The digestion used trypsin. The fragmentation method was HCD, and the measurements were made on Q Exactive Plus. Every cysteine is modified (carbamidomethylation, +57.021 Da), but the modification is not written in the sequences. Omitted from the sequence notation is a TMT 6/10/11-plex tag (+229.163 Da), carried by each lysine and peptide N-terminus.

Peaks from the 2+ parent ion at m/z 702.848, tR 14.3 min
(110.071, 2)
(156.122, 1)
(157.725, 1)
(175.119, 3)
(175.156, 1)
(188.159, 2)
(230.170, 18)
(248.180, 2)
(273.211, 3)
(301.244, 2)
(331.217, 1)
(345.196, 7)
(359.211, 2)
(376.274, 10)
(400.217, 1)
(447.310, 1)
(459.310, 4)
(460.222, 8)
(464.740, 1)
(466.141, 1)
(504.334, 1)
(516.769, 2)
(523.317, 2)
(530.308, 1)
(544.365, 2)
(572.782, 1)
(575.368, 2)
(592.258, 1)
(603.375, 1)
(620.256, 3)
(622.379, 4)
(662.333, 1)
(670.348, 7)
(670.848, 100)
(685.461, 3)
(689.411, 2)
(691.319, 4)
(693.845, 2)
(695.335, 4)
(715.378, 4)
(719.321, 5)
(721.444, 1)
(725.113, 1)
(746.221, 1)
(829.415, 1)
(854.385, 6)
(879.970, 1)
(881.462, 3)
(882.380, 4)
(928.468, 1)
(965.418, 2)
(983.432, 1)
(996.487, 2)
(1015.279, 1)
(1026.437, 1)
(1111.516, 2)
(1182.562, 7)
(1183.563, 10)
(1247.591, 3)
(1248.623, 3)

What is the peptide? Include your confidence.
DDCVYM(ox)K
P(correct): 99%

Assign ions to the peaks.
intact tag = 230.170; b1 = 345.196; y1 = 376.274; y2-CH4SO = 459.310; b2 = 460.222; a3 = 592.258; b3 = 620.256; y3-CH4SO = 622.379; prec-CH4SO^2 = 670.848; prec-H2O^2 = 693.845; b4 = 719.321; y4-CH4SO = 721.444; a5 = 854.385; b5 = 882.380; b6-CH4SO = 965.418

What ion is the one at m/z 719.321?
The peak at m/z 719.321 is the ion b4, which here means the first 4 residues (DDCV), charge 1+.

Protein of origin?
Macrophage mannose receptor 1 (MMR1L4, A0A8V0XKK8), residues 1041 to 1047 (other genes whose proteins hold it: 1).